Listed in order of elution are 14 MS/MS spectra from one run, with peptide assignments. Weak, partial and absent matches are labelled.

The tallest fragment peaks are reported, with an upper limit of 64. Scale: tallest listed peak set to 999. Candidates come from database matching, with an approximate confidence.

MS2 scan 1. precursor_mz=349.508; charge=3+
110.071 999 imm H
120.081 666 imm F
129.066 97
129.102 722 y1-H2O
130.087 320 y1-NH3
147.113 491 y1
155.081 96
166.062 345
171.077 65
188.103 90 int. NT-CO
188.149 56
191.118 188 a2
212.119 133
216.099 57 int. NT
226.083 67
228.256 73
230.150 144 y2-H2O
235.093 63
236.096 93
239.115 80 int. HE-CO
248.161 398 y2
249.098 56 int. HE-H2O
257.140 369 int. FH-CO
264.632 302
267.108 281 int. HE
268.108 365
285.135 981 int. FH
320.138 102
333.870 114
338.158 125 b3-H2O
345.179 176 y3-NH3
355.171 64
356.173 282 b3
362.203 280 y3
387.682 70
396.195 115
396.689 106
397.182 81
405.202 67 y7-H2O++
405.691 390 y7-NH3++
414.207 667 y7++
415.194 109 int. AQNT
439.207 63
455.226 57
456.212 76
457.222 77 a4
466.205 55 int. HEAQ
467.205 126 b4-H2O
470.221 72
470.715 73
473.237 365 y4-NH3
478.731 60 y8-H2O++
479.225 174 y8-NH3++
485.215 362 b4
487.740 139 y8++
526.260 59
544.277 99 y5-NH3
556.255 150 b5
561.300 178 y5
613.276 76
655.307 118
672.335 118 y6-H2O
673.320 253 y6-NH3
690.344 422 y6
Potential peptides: {"AFHEAQNTK at M+1": "very strong, 99%"}

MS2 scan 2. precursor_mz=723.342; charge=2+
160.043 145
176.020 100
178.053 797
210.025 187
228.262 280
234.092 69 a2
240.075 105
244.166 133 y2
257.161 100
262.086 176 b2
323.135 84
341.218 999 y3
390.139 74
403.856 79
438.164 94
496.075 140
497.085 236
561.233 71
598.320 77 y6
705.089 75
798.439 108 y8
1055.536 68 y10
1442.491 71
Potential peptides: {"TC(+57.02)QEQSLAADPPK at M+1": "very strong, 99%"}

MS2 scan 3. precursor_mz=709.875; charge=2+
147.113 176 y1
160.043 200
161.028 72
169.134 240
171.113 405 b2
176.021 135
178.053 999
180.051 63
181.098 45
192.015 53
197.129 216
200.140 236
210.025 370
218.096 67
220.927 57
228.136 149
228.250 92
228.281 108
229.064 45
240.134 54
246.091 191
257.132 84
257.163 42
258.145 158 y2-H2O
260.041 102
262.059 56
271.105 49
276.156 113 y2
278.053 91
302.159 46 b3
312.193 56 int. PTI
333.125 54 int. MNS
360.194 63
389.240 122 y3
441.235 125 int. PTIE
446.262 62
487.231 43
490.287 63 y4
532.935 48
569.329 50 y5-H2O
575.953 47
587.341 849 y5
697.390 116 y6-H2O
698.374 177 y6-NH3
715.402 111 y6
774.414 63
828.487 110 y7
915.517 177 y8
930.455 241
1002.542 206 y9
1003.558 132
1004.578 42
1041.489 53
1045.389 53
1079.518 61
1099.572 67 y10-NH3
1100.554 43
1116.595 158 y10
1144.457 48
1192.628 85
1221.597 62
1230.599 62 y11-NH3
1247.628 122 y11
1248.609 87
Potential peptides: {"AVMNSSLQPTIEK at M+1": "very strong, 99%"}

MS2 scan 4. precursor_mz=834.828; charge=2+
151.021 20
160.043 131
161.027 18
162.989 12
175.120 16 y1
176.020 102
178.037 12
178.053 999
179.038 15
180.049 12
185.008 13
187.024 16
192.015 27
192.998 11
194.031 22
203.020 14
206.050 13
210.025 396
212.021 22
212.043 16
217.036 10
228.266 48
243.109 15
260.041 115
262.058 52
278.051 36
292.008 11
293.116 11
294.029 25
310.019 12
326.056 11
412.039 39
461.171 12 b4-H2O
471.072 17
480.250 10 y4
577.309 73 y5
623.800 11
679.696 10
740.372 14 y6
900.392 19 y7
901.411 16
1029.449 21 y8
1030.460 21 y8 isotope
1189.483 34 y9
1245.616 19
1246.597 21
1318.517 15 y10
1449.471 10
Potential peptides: {"EGYEC(+57.02)EC(+57.02)YPGFTR at M+1": "strong, 90%"}

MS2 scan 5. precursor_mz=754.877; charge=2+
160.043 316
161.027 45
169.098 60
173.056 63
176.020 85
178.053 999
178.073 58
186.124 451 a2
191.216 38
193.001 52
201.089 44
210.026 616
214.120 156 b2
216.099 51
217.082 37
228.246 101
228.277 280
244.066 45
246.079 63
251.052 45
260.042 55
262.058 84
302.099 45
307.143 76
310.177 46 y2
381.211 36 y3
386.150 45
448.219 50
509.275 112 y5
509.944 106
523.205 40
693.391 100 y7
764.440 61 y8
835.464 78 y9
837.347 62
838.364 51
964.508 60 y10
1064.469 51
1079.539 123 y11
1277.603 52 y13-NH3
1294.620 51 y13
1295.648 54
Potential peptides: {"NVNTDEAAALGAAYK at M+1": "very strong, 99%"}

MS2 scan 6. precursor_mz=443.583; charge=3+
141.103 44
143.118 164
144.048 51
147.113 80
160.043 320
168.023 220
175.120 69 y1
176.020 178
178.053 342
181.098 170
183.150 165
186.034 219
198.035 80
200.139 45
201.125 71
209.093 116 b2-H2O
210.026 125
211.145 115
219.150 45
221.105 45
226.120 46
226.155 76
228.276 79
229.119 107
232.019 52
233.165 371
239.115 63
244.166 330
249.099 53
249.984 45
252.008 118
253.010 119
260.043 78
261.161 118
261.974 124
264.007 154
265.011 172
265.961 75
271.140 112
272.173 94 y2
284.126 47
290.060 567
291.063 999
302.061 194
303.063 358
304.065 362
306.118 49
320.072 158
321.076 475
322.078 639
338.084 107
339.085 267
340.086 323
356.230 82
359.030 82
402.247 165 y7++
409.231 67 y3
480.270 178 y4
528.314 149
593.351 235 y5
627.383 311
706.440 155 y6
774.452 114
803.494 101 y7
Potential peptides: {"EPLDAPLLAHPR": "strong, 90%"}

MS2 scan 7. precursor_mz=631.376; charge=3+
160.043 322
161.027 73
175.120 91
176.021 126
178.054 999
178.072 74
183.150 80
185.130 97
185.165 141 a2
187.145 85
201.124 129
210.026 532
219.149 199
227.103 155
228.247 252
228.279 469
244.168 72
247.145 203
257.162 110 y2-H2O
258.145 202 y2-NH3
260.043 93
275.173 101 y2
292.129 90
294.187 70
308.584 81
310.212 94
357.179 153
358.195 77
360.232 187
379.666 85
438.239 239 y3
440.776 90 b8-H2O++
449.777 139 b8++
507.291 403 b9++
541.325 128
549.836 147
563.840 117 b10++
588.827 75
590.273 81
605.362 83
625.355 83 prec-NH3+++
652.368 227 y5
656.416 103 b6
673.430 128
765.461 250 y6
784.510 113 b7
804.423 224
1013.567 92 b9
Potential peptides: {"VLRLSSKNDILTIYQK at M+1": "very strong, 99%"}

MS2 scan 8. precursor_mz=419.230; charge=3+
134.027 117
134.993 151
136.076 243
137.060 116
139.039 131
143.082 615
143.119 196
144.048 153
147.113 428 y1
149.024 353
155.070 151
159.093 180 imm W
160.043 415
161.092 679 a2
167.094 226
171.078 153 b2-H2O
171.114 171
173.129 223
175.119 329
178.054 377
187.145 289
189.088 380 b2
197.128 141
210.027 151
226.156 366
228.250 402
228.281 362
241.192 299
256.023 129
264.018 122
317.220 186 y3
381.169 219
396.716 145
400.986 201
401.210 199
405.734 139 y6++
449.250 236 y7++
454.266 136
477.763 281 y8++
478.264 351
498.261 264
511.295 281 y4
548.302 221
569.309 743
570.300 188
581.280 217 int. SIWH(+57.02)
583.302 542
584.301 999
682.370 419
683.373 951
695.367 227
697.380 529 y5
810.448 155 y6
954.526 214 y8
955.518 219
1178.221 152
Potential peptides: {"STLGSIWH(+57.02)GLK": "moderate, 75%"}

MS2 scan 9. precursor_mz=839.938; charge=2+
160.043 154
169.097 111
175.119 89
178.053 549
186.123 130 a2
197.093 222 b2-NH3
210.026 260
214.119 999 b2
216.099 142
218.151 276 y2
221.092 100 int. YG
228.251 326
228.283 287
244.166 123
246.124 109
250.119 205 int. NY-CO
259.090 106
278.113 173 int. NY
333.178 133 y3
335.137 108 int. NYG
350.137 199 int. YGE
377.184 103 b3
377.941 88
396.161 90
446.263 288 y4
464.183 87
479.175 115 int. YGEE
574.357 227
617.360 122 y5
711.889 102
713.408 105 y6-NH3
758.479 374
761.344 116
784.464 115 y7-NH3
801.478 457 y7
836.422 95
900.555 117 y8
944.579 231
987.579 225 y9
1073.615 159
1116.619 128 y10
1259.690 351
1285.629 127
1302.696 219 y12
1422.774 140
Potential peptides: {"VNYGEESVALK(+43.01)LDAK": "strong, 90%"}

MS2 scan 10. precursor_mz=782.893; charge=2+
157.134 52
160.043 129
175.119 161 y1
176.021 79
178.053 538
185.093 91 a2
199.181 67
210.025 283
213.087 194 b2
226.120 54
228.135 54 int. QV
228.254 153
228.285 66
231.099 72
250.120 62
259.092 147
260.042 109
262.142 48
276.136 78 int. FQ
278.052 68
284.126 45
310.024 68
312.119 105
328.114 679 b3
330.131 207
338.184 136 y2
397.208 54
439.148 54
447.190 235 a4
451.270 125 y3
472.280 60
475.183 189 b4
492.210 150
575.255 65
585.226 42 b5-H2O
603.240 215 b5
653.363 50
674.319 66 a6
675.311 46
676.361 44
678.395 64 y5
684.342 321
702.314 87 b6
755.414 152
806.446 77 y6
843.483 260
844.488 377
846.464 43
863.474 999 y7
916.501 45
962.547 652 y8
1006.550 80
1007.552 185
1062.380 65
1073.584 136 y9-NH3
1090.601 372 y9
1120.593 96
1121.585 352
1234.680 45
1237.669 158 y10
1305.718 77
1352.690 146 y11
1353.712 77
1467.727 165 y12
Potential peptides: {"PDDFQVGQNIIYR": "very strong, 99%"}

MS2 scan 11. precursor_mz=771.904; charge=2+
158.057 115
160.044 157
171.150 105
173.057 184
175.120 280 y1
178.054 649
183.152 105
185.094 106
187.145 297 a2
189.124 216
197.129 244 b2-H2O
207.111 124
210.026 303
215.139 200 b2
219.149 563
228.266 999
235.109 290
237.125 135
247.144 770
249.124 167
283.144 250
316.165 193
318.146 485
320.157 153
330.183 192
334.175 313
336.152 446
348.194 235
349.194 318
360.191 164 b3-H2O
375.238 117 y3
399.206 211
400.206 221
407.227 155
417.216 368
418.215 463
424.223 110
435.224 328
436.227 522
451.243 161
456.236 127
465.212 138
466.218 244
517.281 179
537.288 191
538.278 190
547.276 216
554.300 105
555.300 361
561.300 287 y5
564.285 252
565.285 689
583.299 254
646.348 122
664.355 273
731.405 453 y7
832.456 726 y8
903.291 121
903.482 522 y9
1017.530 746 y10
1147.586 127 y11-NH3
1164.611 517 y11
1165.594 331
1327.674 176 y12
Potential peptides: {"LTYFNATGLGESIR at M+1": "very strong, 99%"}

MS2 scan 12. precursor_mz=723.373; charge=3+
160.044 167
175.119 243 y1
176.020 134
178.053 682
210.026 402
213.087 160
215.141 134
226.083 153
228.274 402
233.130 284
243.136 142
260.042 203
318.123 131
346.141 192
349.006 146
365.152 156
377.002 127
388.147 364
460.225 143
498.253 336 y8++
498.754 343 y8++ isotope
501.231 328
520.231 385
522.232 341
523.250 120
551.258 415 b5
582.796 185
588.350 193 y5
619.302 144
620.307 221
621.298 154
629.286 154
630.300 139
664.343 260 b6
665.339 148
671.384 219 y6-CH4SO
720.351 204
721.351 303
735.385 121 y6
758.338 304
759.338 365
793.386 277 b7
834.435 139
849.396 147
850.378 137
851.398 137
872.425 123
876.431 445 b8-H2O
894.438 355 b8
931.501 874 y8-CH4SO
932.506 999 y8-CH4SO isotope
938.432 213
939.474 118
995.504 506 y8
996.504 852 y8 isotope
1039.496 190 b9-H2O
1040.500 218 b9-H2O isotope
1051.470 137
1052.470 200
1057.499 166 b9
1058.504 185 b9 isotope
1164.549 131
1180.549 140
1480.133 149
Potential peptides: {"HDNALLETYIPYM(+15.99)ATQLR at M+3": "strong, 90%"}

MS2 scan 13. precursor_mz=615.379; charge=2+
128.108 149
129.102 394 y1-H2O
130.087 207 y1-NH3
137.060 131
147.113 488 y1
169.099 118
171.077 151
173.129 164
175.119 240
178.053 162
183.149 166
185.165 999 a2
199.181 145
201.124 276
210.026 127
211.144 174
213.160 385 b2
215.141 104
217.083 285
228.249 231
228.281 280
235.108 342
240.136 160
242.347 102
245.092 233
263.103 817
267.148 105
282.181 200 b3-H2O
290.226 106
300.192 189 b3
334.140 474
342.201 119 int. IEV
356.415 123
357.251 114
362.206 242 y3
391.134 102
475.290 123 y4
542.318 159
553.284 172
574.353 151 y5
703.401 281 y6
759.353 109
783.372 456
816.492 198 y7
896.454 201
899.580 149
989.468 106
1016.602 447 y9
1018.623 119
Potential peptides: {"LVSLIEVLSQK at M+1": "very strong, 99%"}

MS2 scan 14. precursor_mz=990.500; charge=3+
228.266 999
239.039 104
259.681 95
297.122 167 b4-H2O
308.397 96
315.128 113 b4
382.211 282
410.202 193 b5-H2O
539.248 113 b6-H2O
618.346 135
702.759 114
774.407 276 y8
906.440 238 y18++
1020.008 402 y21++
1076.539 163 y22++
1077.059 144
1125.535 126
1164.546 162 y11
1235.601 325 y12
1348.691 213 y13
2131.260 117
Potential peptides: {"EAGGIELFIGGIGPDGHIAFNEPGSSLASR at M+1": "strong, 90%"}

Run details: The sample derives from Temnothorax nylanderi. The study asks how the cestode Anomotaenia brevis changes its ant intermediate host Temnothorax nylanderi, which lives longer and changes behaviour and colour when infected. Haemolymph proteomes of infected ants and uninfected ants were compared to find parasite-secreted proteins and shifts in host proteins. The peptides come from proteins digested with trypsin. MS2 spectra: HCD, acquired on Q Exactive HF.